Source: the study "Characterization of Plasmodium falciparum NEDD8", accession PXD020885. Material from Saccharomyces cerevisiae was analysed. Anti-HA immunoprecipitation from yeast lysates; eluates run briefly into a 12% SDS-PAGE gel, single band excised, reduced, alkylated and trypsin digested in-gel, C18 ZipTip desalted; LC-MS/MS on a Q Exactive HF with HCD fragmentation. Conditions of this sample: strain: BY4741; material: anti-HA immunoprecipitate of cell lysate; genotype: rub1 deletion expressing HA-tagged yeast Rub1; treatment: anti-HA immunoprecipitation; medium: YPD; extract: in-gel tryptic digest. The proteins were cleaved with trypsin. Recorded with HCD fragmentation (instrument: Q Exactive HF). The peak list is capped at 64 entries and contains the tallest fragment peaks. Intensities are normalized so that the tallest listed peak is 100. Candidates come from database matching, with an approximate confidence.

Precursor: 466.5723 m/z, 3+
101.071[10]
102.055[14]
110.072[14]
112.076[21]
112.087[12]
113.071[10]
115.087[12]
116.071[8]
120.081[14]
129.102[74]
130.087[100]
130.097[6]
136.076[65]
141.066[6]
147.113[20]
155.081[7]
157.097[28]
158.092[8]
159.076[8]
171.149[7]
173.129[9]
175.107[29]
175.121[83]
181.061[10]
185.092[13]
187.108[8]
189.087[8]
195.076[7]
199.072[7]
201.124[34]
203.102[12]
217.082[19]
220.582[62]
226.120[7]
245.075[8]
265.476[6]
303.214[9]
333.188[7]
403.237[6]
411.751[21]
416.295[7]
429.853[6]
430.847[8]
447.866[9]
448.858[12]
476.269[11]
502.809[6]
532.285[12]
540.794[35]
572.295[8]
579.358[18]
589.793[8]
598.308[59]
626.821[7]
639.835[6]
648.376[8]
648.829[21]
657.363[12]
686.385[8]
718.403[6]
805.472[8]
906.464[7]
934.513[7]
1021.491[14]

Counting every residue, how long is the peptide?
11 residues long.

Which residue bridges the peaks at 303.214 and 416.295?
The spacing comes out at 113.081. That corresponds to leucine or isoleucine (L/I), residue mass 113.084.

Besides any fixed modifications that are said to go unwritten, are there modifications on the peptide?
No.

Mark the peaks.
y(1) = 175.121, y(2) = 303.214, y(3) = 416.295, y(4) = 579.358, y(6)++ = 411.751, y(7)++ = 476.269, y(8)++ = 540.794, y(9)++ = 598.308, y(10)++ = 648.829, b(2) = 203.102, y(1)-NH3 = 158.092, y(6)-NH3 = 805.472, y(6)-NH3++ = 403.237, y(7)-NH3 = 934.513, y(8)-NH3++ = 532.285, y(9)-NH3++ = 589.793, y(10)-H2O++ = 639.835, b(2)-H2O = 185.092, a(2) = 175.107, Imm-E = 102.055, Imm-R-NH3 = 112.087, Imm-Y = 136.076

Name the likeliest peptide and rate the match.
TTDEESRYLKR - high